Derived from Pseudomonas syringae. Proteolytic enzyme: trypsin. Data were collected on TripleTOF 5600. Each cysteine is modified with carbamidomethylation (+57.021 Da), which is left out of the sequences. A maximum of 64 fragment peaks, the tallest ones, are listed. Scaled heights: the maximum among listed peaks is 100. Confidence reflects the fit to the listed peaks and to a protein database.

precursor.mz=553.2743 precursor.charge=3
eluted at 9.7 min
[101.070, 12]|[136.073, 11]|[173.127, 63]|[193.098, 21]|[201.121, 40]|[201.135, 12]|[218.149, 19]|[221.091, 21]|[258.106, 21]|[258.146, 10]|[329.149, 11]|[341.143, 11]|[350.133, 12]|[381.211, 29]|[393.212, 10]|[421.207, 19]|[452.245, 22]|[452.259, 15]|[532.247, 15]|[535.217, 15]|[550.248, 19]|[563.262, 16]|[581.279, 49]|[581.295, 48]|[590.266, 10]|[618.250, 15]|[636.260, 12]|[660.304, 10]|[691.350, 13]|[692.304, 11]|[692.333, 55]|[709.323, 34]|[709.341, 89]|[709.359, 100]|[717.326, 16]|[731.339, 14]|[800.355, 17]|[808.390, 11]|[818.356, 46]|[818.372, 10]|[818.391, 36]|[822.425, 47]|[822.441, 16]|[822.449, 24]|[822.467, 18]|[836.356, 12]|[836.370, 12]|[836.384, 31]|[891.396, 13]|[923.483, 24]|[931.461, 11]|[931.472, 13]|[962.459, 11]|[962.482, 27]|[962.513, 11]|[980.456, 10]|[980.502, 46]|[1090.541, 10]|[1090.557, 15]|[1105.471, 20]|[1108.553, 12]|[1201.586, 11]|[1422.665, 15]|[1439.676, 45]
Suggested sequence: TVGYEQGTIQEAYAK
ID confidence: 99%
Other candidates: none in contention
Modifications: none
Chemical formula: C73H112N18O26
Precursor error: +0.9 ppm
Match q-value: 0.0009
Measured neutral mass: 1656.801 Da
What each peak is:
y6: 709.359
a2: 173.127
y6-NH3: 692.333
y5: 581.295
y9: 980.502
y13-H2O: 1439.676
b2: 201.121
b8: 836.384
y3: 381.211
y9-H2O: 962.482
y8: 923.483
y4: 452.245
int GY: 221.091
int GY-CO: 193.098
int EQ: 258.106
b4: 421.207
y2: 218.149
b5: 550.248
b7-H2O: 717.326
y7: 822.441
b5-H2O: 532.247
y10-H2O: 1090.557
b13-H2O: 1422.665
y6-H2O: 691.350
int GYE: 350.133
imm Q: 101.070
y10: 1108.553
b9-H2O: 931.461
b3: 258.146
b8-H2O: 818.372
a4: 393.212
b6-H2O: 660.304